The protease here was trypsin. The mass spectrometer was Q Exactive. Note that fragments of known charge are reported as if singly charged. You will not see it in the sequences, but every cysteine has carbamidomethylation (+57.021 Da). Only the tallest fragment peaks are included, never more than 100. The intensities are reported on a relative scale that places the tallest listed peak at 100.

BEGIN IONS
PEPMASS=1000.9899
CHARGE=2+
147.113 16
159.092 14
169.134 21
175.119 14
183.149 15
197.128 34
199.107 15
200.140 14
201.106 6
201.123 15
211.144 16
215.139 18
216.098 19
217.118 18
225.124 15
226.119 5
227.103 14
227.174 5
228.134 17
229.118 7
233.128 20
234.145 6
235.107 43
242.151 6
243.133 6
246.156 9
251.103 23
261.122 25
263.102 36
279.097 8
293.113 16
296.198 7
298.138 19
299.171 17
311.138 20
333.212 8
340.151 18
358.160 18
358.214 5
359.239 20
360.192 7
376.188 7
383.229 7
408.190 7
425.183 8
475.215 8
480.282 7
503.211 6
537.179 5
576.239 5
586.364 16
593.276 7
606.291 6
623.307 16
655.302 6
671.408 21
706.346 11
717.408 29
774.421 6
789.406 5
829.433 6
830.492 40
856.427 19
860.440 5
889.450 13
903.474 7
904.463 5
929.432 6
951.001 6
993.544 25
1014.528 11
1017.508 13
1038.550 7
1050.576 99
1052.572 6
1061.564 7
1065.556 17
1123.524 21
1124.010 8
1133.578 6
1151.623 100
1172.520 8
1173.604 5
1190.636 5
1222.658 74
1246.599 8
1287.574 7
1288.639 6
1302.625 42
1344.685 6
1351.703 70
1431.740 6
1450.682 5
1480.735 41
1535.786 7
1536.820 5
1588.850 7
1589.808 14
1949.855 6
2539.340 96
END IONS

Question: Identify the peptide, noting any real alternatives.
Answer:
#1 ELDYEEATGYIMNIIAR - secure, 99%

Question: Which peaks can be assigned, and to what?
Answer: y_1 = 175.119 | y_2 = 246.156 | y_3 = 359.239 | y_5 = 586.364 | y_6 = 717.408 | y_7 = 830.492 | y_8 = 993.544 | y_9 = 1050.576 | y_10 = 1151.623 | y_11 = 1222.658 | y_12 = 1351.703 | y_13 = 1480.735 | b_2 = 243.133 | b_3 = 358.160 | b_2-H2O = 225.124 | b_3-H2O = 340.151 | b_4-H2O = 503.211 | a_2 = 215.139 | internal DYEE = 537.179